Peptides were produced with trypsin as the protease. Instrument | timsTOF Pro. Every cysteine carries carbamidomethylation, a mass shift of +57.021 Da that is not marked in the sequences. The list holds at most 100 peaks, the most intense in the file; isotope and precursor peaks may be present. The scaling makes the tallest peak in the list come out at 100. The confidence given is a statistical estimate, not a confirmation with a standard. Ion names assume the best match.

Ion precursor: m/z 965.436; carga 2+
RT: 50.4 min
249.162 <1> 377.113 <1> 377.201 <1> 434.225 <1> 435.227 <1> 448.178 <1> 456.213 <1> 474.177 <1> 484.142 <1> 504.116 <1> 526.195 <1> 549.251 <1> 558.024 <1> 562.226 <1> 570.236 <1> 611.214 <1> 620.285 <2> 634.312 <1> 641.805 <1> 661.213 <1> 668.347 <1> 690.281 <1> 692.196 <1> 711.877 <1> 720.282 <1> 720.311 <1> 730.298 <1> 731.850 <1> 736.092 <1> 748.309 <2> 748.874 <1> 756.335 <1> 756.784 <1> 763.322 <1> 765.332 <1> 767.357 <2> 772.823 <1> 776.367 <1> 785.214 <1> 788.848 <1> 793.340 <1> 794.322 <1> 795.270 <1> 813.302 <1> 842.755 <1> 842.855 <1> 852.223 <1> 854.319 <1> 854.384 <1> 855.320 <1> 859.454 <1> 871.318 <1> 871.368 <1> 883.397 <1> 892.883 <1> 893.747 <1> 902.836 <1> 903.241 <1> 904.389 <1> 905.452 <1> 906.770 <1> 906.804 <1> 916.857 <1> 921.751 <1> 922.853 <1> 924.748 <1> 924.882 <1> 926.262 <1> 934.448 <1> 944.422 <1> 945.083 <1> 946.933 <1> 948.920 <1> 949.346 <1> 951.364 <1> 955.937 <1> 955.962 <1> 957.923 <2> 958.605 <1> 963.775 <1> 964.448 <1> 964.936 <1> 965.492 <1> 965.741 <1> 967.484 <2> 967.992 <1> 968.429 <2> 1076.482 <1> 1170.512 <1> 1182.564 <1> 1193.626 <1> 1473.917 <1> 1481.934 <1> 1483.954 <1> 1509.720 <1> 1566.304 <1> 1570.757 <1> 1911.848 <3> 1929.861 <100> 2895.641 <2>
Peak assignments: 377.201: y3; 434.225: y4; 549.251: y5; 620.285: y6; 767.357: y7; 854.384: y8; 968.429: y9; 1182.564: y11; 562.226: b5; 748.309: b6; 1076.482: b9; 730.298: b6-H2O; 944.422: b8-H2O; 720.311: a6; 1929.861: p; 435.227: y4 iso1
Peptide: GKCDTWTINSFADGETK (probable)
PTMs: only the fixed ones
Elemental formula: C82H124N22O30S
Calculated mass: 1928.8574 Da
Intensity explained: 66%
Cleavages seen: 9 of 16